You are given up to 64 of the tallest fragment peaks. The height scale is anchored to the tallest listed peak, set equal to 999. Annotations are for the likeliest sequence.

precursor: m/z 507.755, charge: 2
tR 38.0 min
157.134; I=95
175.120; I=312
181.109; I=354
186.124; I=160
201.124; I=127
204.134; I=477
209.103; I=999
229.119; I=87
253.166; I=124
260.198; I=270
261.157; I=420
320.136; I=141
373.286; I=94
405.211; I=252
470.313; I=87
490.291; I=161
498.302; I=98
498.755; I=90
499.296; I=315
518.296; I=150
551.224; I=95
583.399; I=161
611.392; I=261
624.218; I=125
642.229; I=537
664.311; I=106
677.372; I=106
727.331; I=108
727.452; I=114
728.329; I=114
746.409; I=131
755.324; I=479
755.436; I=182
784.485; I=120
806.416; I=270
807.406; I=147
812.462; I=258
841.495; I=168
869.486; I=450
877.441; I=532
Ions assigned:
260.20  y(2) +IK
373.29  y(3) +L
677.37  y(6) +GSC[+57.0215]
806.42  y(7) +E
877.44  y(8) +A
209.10  b(2) +HA
642.23  b(6)
755.32  b(7) +L
320.14  b(3)-H2O
624.22  b(6)-H2O
181.11  a(2)
498.76  precursor-H2O^2
Top hit: HAEGSC[+57.0215]LIK, almost certain
Modified residues: carbamidomethylation on C6
Molecular formula: C42H71N13O14S
Monoisotopic mass: 1013.4964 Da
Matched intensity: 43%
Cleavages seen: 5 of 8
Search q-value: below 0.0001
From protein: Ribonuclease PH (rph, Q5LWF6)
Measured neutral mass: 1013.495 Da
Stretches of unproven order: G4-C6, I8-K9

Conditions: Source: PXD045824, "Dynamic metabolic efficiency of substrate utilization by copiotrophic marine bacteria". The study covers Alteromonas macleodii and Ruegeria pomeroyi DSS-3. Conditions of this sample: strain: DSS-3; material: cells; medium: acetate. The peptides come from proteins digested with trypsin. Instrument for these spectra: Orbitrap Fusion.